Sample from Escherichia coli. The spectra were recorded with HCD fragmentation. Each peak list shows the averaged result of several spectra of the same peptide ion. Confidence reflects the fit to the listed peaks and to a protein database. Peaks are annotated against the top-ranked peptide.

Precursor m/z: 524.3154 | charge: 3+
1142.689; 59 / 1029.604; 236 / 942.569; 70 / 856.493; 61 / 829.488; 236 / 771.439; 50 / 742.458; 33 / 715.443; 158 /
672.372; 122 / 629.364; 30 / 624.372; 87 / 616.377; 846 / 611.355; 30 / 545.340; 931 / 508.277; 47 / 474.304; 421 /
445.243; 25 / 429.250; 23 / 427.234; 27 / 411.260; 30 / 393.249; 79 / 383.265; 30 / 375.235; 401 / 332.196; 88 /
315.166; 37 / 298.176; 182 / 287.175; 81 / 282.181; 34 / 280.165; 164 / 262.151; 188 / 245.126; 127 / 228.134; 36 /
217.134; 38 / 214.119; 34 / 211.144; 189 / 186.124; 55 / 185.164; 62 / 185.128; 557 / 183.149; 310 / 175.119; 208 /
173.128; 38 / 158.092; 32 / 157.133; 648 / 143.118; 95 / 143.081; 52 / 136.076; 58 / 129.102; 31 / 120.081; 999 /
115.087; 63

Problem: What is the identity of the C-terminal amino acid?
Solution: It is arginine (R).

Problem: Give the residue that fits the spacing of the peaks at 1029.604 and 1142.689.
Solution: The spacing comes out at 113.085. That corresponds to leucine or isoleucine (L/I), residue mass 113.084.

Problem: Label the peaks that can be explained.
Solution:
mz,ion
175.119,y1+ +R
262.151,y2+ +S
375.235,y3+ +L
474.304,y4+ +V
545.340,y5+ +A
616.377,y6+ +A
715.443,y7+ +V
829.488,y8+ +N
942.569,y9+ +I
1029.604,y10+ +S
1142.689,y11+ +L
185.128,b2+ +AL
332.196,b3+ +F
429.250,b4+ +P
629.364,b6+ +LS
856.493,b8+ +IN
158.092,y1-NH3+
245.126,y2-NH3+
611.355,b6-H2O+
157.133,a2+
115.087,internal AA-CO
143.081,internal AA
183.149,internal PL-CO
186.124,internal NV-CO
211.144,internal PL
214.119,internal NV
228.134,internal IN
280.165,internal PLS-H2O
298.176,internal PLS
315.166,internal SIN
411.260,internal PLSI
445.243,internal FPLS
624.372,internal PLSINV
120.081,imm. F

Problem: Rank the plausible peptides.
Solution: {"ALFPLSINVAAVLSR": "almost certain, 99%"}

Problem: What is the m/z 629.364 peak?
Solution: m/z 629.364 is assigned as b6+, that is, the first 6 residues (ALFPLS), charge 1+.